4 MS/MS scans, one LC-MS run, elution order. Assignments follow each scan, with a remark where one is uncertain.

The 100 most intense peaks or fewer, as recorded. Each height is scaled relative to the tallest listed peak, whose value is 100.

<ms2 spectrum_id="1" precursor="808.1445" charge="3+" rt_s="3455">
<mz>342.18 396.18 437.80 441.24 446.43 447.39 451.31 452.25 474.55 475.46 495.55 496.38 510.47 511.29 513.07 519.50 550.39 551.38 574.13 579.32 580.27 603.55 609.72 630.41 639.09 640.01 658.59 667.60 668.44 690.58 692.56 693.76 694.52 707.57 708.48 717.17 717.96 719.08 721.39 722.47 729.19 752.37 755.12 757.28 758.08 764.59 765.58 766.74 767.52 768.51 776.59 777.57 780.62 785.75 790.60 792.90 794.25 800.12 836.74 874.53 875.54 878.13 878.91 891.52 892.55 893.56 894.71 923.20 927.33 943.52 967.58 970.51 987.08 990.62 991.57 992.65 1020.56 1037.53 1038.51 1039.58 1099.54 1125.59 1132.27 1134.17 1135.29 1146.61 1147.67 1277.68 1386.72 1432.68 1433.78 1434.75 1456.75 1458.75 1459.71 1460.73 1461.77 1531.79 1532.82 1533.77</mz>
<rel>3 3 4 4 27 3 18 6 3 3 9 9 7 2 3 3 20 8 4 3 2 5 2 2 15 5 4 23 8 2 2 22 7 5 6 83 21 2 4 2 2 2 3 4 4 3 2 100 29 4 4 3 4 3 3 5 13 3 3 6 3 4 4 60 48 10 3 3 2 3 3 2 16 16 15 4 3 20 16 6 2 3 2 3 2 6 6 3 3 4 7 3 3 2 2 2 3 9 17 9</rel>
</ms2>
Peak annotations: y5 2+ = 446.43 | y1 = 451.31 | y1 M+1 = 452.25 | y2 = 550.39 | y2 M+1 = 551.38 | b11 2+ = 639.09 | b12 2+ = 667.60 | y11 2+ = 693.76 | b13 2+ = 717.17 | b4 = 721.39 | b4 M+1 = 722.47 | b14 2+ = 766.74 | y5-NH3 = 874.53 | y5-NH3 M+1 = 875.54 | y5 = 891.52 | y6 = 990.62 | b8 = 1037.53 | b8 M+1 = 1038.51 | y8 = 1146.61 | b13 = 1432.68 | y12 = 1456.75 | b14 = 1531.79
Suggested sequence: [TMTpro]-TTTLSGTAPAAGVVPSR[Deamidated]VK[TMTpro]
Probability: 0.90
Runners-up: none
Chemical formula: C94[13C]14H186N24[15N]4O33
Monoisotopic mass: 2421.4088 Da
Bond coverage: 9 of 18
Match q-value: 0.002
Species: Homo sapiens
Order not shown by the fragments: T1-L4, S5-T7, P9-A11, P15-R17

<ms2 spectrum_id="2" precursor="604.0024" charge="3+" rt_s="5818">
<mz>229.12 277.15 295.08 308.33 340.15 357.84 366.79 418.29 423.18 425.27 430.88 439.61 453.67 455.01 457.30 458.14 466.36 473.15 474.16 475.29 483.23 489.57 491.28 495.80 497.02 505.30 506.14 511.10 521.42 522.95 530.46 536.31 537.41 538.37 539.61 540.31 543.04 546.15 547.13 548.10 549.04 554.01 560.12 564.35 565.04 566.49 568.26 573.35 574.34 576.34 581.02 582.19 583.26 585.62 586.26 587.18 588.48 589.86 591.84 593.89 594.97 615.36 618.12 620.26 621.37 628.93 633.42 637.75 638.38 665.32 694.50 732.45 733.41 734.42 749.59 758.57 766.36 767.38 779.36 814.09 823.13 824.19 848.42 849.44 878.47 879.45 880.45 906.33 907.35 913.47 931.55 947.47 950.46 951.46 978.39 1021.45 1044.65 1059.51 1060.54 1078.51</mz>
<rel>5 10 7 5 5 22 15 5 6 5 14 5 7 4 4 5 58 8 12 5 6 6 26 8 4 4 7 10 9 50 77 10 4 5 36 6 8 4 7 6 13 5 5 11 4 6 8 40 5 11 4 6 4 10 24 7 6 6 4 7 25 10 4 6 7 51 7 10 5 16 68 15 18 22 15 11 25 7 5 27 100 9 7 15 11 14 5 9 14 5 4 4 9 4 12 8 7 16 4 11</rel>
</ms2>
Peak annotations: y2-H2O = 277.15 | y2 = 295.08 | b1 = 418.29 | y3 = 423.18 | b6 2+ = 466.36 | b7 2+ = 522.95 | y4 = 536.31 | y4 M+1 = 537.41 | b8-H2O 2+ = 564.35 | b8 2+ = 573.35 | b3-H2O = 615.36 | b9-H2O 2+ = 628.93 | b3 = 633.42 | b9 2+ = 637.75 | y5 = 665.32 | b10 2+ = 694.50 | b4 = 732.45 | b11-H2O 2+ = 749.59 | b11 2+ = 758.57 | y6 = 766.36 | y6 M+1 = 767.38 | b12-H2O 2+ = 814.09 | b12 2+ = 823.13 | y7 = 879.45 | y7 M+1 = 880.45 | b6 = 931.55 | y8 = 950.46 | y8 M+1 = 951.46 | b7 = 1044.65 | y9 = 1078.51
Suggested sequence: [TMTpro]-LQSVQALTEIQEF
Probability: 0.90
Runners-up: none
Chemical formula: C75[13C]7H133N17[15N]2O26
Monoisotopic mass: 1808.9845 Da
Bond coverage: 11 of 12
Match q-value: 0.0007
Species: Homo sapiens
Order not shown by the fragments: Q2-S3

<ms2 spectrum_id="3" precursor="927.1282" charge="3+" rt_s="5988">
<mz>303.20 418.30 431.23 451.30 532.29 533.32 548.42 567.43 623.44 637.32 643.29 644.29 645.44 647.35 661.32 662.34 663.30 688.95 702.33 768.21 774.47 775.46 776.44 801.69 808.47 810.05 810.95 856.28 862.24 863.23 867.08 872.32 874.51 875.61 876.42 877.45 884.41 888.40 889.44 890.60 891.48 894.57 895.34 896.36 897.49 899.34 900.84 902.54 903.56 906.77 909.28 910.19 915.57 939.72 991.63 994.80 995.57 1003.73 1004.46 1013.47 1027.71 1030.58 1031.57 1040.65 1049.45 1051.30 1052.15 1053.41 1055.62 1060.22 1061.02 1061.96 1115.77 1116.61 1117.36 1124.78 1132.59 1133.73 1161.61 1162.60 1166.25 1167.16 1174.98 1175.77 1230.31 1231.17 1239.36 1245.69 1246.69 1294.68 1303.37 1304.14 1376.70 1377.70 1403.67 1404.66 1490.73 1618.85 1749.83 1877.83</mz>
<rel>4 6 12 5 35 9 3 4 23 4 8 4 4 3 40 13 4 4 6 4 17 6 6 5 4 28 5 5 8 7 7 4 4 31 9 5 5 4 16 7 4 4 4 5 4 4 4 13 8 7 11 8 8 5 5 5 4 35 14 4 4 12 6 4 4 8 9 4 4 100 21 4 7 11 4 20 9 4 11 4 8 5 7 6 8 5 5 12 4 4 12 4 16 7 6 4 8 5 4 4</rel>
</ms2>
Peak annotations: y2 = 303.20 | b1 = 418.30 | y3 = 431.23 | y4 = 532.29 | b8 2+ = 623.44 | y5-H2O = 643.29 | y10 2+ = 645.44 | b3 = 647.35 | y5 = 661.32 | y5 M+1 = 662.34 | y11 2+ = 702.33 | y6 = 774.47 | y6 M+1 = 775.46 | b4 = 776.44 | b11 2+ = 810.05 | b12 2+ = 875.61 | y14 2+ = 888.40 | b5 = 889.44 | b5 M+1 = 890.60 | y7 = 902.54 | y7 M+1 = 903.56 | b14 2+ = 1003.73 | b6 = 1004.46 | y8-NH3 = 1013.47 | y8 = 1030.58 | y8 M+1 = 1031.57 | b15 2+ = 1060.22 | b16 2+ = 1124.78 | b7 = 1132.59 | b7 M+1 = 1133.73 | y9 = 1161.61 | y9 M+1 = 1162.60 | b17-H2O 2+ = 1166.25 | b8 = 1245.69 | b8 M+1 = 1246.69 | b19 2+ = 1303.37 | b9 = 1376.70 | b9 M+1 = 1377.70 | y11 = 1403.67 | y11 M+1 = 1404.66 | b10 = 1490.73 | b11 = 1618.85 | b12 = 1749.83 | b13 = 1877.83
Suggested sequence: [TMTpro]-IN[Deamidated]NEIDQLMNQMQQIETQQR
Probability: 0.95
Runners-up: none
Chemical formula: C108[13C]7H192N32[15N]2O41S2
Monoisotopic mass: 2778.3601 Da
Bond coverage: 18 of 19
Species: Homo sapiens
Order not shown by the fragments: N2-N3

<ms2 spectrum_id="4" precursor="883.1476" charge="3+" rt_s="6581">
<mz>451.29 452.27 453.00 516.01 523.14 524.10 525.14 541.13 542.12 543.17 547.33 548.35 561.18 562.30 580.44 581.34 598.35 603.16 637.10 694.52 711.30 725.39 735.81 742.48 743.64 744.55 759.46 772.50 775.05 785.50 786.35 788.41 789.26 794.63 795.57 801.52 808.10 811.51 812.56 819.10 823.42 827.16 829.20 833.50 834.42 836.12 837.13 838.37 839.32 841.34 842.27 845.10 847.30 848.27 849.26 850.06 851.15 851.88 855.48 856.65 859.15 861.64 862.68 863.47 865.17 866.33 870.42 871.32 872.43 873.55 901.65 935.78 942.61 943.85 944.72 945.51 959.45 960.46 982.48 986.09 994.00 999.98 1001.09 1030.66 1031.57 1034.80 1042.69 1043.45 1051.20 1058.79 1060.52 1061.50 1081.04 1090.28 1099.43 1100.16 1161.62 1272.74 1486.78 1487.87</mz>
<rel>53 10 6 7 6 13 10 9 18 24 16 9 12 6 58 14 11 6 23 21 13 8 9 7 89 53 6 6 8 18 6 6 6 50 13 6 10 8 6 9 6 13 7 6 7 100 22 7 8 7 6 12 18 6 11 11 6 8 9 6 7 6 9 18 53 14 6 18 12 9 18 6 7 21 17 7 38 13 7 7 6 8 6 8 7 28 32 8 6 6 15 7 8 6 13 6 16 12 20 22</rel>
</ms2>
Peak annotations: y1 = 451.29 | y1 M+1 = 452.27 | y2 = 580.44 | y2 M+1 = 581.34 | b8 2+ = 637.10 | b9 2+ = 694.52 | y3-H2O = 725.39 | y3 = 743.64 | y3 M+1 = 744.55 | b11-H2O 2+ = 785.50 | b4 = 788.41 | b11 2+ = 794.63 | b12-H2O 2+ = 836.12 | b12 2+ = 845.10 | y4-NH3 = 855.48 | y4-NH3 M+1 = 856.65 | y12-H2O 2+ = 865.17 | b5 = 901.65 | y5 = 959.45 | y5 M+1 = 960.46 | b6 = 1030.66 | b6 M+1 = 1031.57 | b15 2+ = 1034.80 | y15-H2O 2+ or y6-H2O = 1042.69 | y6 = 1060.52 | y6 M+1 = 1061.50 | b16 2+ = 1099.43 | y7 = 1161.62 | b8 = 1272.74 | b10 = 1486.78 | b10 M+1 = 1487.87
Suggested sequence: [TMTpro]-IQEIIEQ[Deamidated]LDVTTSEYEK[TMTpro]
Probability: 0.55
Runners-up: [TMTpro]-IQ[Deamidated]EIIEQLDVTTSEYEK[TMTpro], 0.40
The fragments leave the site open.
Species: Homo sapiens

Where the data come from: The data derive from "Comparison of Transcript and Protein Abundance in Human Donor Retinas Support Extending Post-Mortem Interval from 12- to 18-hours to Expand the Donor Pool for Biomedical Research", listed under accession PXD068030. Source organism: Homo sapiens. Recorded for this sample: material: retina (macular punch inferior to fovea); mixed in multiplex: post-mortem interval 12 h and 18 h, 7 donors; fraction: high pH fraction 25% acetonitrile. Digestion enzyme: trypsin. Instrument: Orbitrap Eclipse; fragmentation: CID. Fragment tolerance: 0.5 m/z.